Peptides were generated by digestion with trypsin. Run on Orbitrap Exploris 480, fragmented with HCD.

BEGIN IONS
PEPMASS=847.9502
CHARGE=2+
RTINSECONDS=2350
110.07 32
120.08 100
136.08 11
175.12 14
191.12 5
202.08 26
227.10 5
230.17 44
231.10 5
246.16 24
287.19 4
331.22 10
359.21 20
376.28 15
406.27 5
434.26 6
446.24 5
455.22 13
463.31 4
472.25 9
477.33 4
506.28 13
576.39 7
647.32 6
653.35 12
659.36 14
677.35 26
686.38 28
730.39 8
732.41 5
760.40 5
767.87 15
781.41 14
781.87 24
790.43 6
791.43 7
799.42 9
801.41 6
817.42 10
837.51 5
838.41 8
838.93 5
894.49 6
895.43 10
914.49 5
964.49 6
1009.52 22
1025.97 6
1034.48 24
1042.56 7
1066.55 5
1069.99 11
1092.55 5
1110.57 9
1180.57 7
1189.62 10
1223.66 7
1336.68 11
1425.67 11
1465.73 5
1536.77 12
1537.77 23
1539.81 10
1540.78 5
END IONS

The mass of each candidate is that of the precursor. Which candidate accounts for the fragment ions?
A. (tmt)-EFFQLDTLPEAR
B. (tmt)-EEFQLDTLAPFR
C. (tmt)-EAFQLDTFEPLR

Option A, (tmt)-EFFQLDTLPEAR. b and y ions that find a matching peak: 17 for A, 4 for B and 3 for C.

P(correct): 99%
What each peak is: imm(F) 120.08, intact tag 230.17, y(6) 686.38, y(2) 246.16, b(6) 1009.52, b(1) 359.21, y(1) 175.12, b(4) 781.41, b(2) 506.28, y(4)-NH3 455.22, b(3) 653.35, y(11) 1336.68, y(10) 1189.62, a(1) 331.22, b(7) 1110.57, y(4) 472.25, y(9) 1042.56, b(8) 1223.66, y(7) 801.41, b(5) 894.49, y(8) 914.49, internal-PE 227.10, b(7)-H2O 1092.55